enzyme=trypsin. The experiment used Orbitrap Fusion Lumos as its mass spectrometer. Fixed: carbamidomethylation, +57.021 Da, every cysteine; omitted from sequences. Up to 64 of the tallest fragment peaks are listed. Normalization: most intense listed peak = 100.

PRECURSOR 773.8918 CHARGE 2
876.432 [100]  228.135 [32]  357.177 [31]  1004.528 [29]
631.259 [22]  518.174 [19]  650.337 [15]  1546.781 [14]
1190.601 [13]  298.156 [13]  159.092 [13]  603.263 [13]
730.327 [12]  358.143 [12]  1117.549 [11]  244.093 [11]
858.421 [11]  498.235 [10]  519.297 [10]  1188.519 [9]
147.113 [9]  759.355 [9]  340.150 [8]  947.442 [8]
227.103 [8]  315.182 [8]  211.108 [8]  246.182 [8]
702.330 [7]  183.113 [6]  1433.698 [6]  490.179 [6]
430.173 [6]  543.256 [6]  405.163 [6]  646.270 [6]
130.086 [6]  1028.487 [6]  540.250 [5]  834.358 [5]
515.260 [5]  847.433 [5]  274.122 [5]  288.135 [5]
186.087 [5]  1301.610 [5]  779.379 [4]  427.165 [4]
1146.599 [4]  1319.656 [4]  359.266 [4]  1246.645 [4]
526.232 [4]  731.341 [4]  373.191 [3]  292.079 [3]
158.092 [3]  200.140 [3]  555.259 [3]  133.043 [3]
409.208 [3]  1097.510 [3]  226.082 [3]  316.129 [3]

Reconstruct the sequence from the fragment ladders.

The neutral mass calculated from the precursor m/z 773.8918 and charge 2+ is 1545.769 Da.

y series (read from the C-terminus; start 19.018, water plus a proton):
y1 147.113: +128.095 = K
y2 246.182: +99.069 = V
y3 359.266: +113.084 = L/I
y4 519.297: +160.031 = C(+57.02)
y5 650.337: +131.040 = M
y6 779.379: +129.042 = E
y7 876.432: +97.053 = P
y8 1004.528: +128.096 = K
y9 1190.601: +186.073 = W
y10 1319.656: +129.055 = E
y11 1433.698: +114.042 = N
Remainder from the last y ion to MH+: 113.08 = L/I

For the b series, read from the N-terminus and start from a proton (1.007):
b2 228.135: +227.128 = possibly A + R, or L/I + N, or Q + V (order not shown)
b3 357.177: +129.042 = E
b4 543.256: +186.079 = W
b 1028.487: +485.231 = an open gap
b 1188.519: +160.032 = C(+57.02)
b 1301.610: +113.091 = L/I
From: last b ion; to: whole peptide (MH+ - H2O); difference: 227.16 = possibly A + R, or K + V (order not shown)

Calculated mass 1545.768 Da; matched peptide LNEWKPEMCLVK. The mass differences alone cannot distinguish L from I.

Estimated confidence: confident, 99%
Ion assignments: y1-NH3+ 130.09, immonium C(cam) 133.04, y1+ 147.11, immonium W 159.09, a2+ 200.14, b2-NH3+ 211.11, NE-H2O internal 226.08, PE internal 227.10, b2+ 228.14, NE internal 244.09, y2+ 246.18, CL internal 274.12, EW-CO internal 288.14, MC internal 292.08, WK internal 315.18, EW internal 316.13, b3-NH3+ 340.15, b3+ 357.18, PEM internal 358.14, y3+ 359.27, CLV internal 373.19, MCL internal 405.16, NEW internal 430.17, a4+ 515.26, PEMC internal 518.17, y4+ 519.30, b4-NH3+ 526.23, b4+ 543.26, PEMCL internal 631.26, y5+ 650.34, PEMCLV internal 730.33, y6+ 779.38, y7-H2O+ 858.42, y7+ 876.43, y8+ 1004.53, b8+ 1028.49, b9+ 1188.52, y9+ 1190.60, b10+ 1301.61, y10+ 1319.66, y11+ 1433.70, precursor+ 1546.78